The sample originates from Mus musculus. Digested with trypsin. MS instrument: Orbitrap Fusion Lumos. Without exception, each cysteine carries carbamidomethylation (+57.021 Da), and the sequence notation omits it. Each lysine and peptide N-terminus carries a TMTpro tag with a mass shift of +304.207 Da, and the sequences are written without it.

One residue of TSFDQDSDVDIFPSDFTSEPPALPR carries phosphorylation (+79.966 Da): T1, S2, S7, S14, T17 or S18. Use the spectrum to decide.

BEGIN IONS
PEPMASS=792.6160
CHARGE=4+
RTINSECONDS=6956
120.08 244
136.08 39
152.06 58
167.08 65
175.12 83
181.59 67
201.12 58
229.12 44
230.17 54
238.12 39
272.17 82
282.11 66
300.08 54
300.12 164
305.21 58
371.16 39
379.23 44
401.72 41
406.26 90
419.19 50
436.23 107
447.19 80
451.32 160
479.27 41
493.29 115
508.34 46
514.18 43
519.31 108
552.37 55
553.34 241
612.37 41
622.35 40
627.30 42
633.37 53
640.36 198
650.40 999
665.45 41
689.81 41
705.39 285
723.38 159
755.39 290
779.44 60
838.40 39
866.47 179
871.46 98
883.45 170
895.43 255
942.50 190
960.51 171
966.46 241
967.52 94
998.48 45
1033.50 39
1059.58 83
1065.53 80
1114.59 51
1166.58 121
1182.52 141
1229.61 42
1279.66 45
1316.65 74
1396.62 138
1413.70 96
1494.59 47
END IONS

The position is S7, as in TSFDQDS[Phospho]DVDIFPSDFTSEPPALPR. Take b3 at 640.36, b4 at 755.39 and b5 at 883.45: this evidence fits S7 and not S2. S7 accounts for b3 at 640.36, b4 at 755.39 and b5 at 883.45, which T1 cannot do. S7 accounts for y12 at 1316.65, y13 at 1413.70 and b10 at 1494.59, which S14 cannot do.

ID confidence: 99%
Peak assignments:
- 120.08: Imm-F
- 175.12: y1
- 201.12: internal DI-CO
- 229.12: internal DI
- 272.17: y2
- 282.11: internal PSD-H2O
- 300.12: internal PSD
- 305.21: whole tag
- 379.23: internal PPAL
- 406.26: b1
- 447.19: internal FPSD
- 493.29: b2
- 553.34: y5
- 612.37: a3
- 622.35: b3-H2O
- 633.37: y6-NH3
- 640.36: b3
- 650.40: y6
- 755.39: b4
- 779.44: y7
- 866.47: y8
- 883.45: b5
- 967.52: y9
- 998.48: b6
- 1114.59: y10
- 1182.52: b8-H3PO4
- 1229.61: y11
- 1316.65: y12
- 1396.62: b10-H3PO4
- 1413.70: y13
- 1494.59: b10